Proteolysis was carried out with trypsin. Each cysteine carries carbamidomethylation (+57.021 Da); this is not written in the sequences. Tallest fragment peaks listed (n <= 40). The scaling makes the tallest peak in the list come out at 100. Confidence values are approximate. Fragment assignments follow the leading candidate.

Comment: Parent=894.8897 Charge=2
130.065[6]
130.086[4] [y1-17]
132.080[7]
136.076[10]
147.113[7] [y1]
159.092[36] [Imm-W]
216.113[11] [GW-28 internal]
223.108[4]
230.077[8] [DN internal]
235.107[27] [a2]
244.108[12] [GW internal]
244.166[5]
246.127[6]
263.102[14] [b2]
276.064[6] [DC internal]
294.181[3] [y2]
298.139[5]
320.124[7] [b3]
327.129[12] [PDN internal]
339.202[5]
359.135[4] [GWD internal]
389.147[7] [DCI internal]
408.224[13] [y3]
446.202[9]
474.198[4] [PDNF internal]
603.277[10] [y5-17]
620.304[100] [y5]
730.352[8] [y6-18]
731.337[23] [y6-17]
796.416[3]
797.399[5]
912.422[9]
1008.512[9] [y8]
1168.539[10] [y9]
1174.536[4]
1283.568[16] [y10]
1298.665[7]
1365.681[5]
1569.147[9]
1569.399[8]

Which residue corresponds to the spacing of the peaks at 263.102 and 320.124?
The peaks are 57.022 apart, matching glycine (G) with residue mass 57.021.

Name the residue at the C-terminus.
Lysine [K].

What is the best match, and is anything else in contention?
DFGWDCIFQPDNFK, 99%

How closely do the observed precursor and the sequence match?
The mass error is +2.0 ppm, as the calculated m/z is 894.8880.